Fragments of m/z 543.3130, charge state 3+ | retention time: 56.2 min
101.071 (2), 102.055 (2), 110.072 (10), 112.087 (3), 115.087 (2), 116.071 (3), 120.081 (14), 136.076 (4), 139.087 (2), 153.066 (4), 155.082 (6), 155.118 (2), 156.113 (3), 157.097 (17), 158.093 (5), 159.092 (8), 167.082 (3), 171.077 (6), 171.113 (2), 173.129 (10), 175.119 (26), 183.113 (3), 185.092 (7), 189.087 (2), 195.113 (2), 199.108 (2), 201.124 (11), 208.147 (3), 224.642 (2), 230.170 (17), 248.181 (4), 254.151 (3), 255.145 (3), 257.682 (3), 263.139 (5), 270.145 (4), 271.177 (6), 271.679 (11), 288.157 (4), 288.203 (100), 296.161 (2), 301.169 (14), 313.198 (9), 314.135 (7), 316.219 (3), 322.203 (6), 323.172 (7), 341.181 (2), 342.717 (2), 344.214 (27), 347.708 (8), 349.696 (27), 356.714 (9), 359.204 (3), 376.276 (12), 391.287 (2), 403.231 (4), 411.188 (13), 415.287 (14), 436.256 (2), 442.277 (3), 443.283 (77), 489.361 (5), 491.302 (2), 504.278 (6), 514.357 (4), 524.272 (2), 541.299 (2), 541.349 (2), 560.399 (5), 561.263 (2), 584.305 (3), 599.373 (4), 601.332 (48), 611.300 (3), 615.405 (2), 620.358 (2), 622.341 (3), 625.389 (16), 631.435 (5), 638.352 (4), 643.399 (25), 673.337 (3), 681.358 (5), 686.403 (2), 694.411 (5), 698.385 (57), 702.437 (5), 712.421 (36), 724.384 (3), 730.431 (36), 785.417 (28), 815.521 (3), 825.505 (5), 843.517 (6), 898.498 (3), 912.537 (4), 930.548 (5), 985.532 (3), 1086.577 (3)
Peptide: [TMT6plex]-NVVTSLSPPTDLR
Certainty: secure
Could also be: none in contention
Modifications: a TMT 6/10/11-plex tag on the N-terminus
Elemental formula: C68[13C]4H123N18[15N]O23
Calculated monoisotopic mass: 1626.9144 Da
Matched intensity: 77%
Cleavages seen: 12 of 12
Species: Oreochromis niloticus
Order not shown by the fragments: none
Labelled peaks:
112.087	immonium R-17
157.097	internal SP-28
158.093	y1-17
167.082	internal SP-18
171.077	internal TS-18
171.113	internal PT-28
173.129	internal VT-28
175.119	y1
183.113	internal VT-18
185.092	internal SP
189.087	internal TS
195.113	internal PP
199.108	internal PT
201.124	internal VT
230.170	cleaved tag
270.145	internal VTS-18
271.177	y2-17
288.157	internal VTS
288.203	y2
296.161	internal PPT
301.169	y5^2
314.135	internal PTD
316.219	a1
341.181	y6-17^2
344.214	b1
349.696	y6^2
403.231	y3
411.188	internal PPTD
415.287	a2
443.283	b2
504.278	y4
514.357	a3
524.272	internal PPTDL
584.305	y5-17
601.332	y5
615.405	a4
625.389	b4-18
643.399	b4
681.358	y6-17
698.385	y6
702.437	a5
712.421	b5-18
730.431	b5
785.417	y7
815.521	a6
825.505	b6-18
843.517	b6
898.498	y8
912.537	b7-18
930.548	b7
985.532	y9
1086.577	y10

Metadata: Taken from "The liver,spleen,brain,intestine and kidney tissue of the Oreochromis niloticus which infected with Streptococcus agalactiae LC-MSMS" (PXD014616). The analysed material came from Oreochromis niloticus niloticus. The sample: fraction: 5. The peptides come from proteins digested with trypsin. Spectra from Q Exactive, fragmentation method HCD.